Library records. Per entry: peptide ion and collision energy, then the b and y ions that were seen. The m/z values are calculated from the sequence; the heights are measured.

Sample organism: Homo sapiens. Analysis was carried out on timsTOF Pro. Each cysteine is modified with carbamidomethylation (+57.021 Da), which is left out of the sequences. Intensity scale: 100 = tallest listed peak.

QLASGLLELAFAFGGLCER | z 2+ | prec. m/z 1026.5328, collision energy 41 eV
{400.219, 56}[b4]  {457.241, 44}[b5]  {464.192, 100}[y3]  {570.325, 65}[b6]  {577.276, 48}[y4]  {634.298, 28}[y5]  {683.409, 67}[b7]  {691.319, 92}[y6]  {812.451, 60}[b8]  {838.388, 75}[y7]
{909.425, 32}[y8]  {925.535, 32}[b9]  {996.572, 42}[b10]  {1056.493, 26}[y9]  {1127.530, 83}[y10]  {1143.641, 33}[b11]  {1240.614, 42}[y11]  {1369.657, 28}[y12]

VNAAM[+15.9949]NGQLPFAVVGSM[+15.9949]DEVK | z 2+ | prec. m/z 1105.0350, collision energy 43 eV
{503.228, 100}[b5]  {617.271, 47}[b6]  {781.340, 74}[y7]  {880.408, 19}[y8]  {915.435, 10}[b9]  {979.477, 39}[y9]  {1294.635, 37}[y12]

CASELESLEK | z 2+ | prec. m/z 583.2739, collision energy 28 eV
{232.075, 26}[b2]  {276.155, 39}[y2]  {319.107, 21}[b3]  {448.150, 28}[b4]  {476.271, 19}[y4]  {561.234, 20}[b5]  {605.314, 21}[y5]  {690.276, 12}[b6]  {718.398, 31}[y6]  {777.308, 23}[b7]
{847.441, 29}[y7]  {890.392, 24}[b8]  {934.473, 100}[y8]  {1005.510, 10}[y9]  {1019.435, 14}[b9]

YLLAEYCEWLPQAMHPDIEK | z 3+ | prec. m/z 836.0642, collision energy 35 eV
{277.155, 51}[b2]  {390.239, 22}[b3]  {461.276, 100}[b4]  {470.731, 57}[y8 2+]  {583.287, 22}[y10 2+]  {601.319, 28}[y5]  {639.829, 65}[y11 2+]  {732.869, 38}[y12 2+]  {738.378, 52}[y6]  {753.382, 46}[b6]
{797.390, 45}[y13 2+]  {869.419, 72}[y7]  {940.456, 34}[y8]  {958.937, 59}[y15 2+]  {1023.458, 34}[y16 2+]  {1042.455, 59}[b8]  {1059.477, 61}[b17 2+]  {1115.519, 78}[y18 2+]  {1116.019, 31}[b18 2+]  {1165.567, 34}[y10]
{1278.651, 30}[y11]  {1341.618, 7}[b10]